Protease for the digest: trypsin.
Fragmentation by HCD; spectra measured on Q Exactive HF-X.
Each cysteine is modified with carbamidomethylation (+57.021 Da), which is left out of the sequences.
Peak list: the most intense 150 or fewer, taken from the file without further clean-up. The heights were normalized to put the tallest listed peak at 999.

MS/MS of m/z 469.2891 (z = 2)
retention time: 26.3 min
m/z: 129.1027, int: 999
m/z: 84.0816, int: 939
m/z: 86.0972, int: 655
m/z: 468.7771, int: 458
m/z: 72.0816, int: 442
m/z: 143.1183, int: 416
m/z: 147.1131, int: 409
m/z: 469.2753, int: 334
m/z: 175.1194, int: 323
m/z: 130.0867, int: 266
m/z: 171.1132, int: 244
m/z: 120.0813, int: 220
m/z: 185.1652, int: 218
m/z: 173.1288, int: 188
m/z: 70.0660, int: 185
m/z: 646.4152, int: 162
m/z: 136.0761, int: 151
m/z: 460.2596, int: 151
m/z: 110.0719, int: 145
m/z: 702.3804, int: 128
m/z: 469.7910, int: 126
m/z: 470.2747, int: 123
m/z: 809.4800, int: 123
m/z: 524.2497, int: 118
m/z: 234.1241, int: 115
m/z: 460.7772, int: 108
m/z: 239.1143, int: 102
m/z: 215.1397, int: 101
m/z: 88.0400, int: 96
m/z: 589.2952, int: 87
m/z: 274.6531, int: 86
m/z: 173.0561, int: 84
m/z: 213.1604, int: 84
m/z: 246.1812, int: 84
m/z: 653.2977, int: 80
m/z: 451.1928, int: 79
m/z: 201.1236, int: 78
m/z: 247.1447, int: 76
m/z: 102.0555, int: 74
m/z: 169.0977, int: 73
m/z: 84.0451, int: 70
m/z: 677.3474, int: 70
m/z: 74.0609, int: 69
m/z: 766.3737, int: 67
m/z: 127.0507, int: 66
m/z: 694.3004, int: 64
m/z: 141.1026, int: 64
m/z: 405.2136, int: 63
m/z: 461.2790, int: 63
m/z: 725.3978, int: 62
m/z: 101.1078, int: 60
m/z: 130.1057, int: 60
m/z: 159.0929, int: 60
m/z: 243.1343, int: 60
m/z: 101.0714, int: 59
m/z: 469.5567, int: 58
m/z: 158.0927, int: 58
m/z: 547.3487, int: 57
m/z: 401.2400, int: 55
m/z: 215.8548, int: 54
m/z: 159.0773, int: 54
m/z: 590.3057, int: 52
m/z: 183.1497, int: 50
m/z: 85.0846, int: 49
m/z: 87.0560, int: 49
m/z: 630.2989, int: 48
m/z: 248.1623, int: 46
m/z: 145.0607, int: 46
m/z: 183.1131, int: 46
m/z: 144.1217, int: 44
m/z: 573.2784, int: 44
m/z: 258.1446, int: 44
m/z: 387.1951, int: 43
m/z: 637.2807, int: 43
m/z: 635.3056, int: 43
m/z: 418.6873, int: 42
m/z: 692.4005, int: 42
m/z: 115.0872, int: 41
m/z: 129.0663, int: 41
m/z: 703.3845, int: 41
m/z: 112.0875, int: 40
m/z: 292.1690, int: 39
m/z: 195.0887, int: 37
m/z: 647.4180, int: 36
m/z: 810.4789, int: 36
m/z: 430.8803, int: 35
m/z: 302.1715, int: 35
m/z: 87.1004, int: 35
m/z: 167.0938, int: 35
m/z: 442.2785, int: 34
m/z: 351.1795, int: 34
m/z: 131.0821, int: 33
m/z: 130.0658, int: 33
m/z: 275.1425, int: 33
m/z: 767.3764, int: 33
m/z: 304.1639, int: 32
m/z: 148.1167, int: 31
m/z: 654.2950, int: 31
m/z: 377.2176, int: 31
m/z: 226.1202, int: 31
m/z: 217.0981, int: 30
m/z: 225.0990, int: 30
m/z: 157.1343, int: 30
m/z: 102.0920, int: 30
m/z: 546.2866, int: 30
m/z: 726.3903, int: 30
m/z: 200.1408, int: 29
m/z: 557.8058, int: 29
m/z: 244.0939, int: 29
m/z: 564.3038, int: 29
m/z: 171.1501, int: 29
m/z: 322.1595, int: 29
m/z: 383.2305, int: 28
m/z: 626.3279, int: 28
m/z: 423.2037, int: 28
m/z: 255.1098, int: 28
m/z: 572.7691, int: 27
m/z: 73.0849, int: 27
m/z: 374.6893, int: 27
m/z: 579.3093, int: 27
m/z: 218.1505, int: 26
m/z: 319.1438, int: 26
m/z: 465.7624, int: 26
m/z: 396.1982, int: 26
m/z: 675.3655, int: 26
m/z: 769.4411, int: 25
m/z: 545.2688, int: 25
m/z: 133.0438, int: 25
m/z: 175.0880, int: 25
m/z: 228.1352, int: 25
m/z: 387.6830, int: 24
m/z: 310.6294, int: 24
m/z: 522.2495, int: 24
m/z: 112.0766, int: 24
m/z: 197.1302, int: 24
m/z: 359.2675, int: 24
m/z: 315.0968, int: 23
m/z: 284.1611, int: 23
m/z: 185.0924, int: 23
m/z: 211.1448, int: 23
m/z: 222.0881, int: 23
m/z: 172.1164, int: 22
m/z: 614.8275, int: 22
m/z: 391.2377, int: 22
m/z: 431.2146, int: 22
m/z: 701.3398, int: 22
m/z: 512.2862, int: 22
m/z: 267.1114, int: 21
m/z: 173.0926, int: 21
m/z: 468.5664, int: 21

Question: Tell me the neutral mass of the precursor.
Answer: Computed: 936.564 Da. Method: (m/z − 1.00728) × 2.

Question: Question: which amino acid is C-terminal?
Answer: Lysine, K.

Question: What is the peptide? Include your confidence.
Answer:
- KYVSTLVK (prob. 0.99)

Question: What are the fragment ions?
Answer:
147.1131,y1 +K
246.1812,y2 +V
359.2675,y3 +L
547.3487,y5 +ST
646.4152,y6 +V
809.4800,y7 +Y
292.1690,b2 +KY
391.2377,b3 +V
579.3093,b5 +ST
692.4005,b6 +L
129.1027,y1-H2O
130.0867,y1-NH3
275.1425,b2-NH3
460.2596,b4-H2O
675.3655,b6-NH3
101.1078,a1
460.7772,parent-NH3^2
284.1611,int STL-H2O
302.1715,int STL
401.2400,int VSTL
72.0816,imm V
74.0609,imm T
84.0816,imm K-NH3
86.0972,imm L/I
136.0761,imm Y
73.0849,imm V+i
85.0846,imm K-NH3+i
87.1004,imm L/I+i
130.1057,y1-H2O+i
148.1167,y1+i
461.2790,parent-NH3^2+i
647.4180,y6+i
810.4789,y7+i

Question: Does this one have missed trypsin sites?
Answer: 1 missed, following K1.

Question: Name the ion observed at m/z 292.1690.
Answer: Ion: b2. m/z: 292.1690. Corresponds to the first 2 residues (KY), charge 1+.

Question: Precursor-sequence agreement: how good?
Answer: Against the calculated m/z of 469.2895, the error is -0.8 ppm.

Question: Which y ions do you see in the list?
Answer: y1, y2, y3, y5, y6 and y7.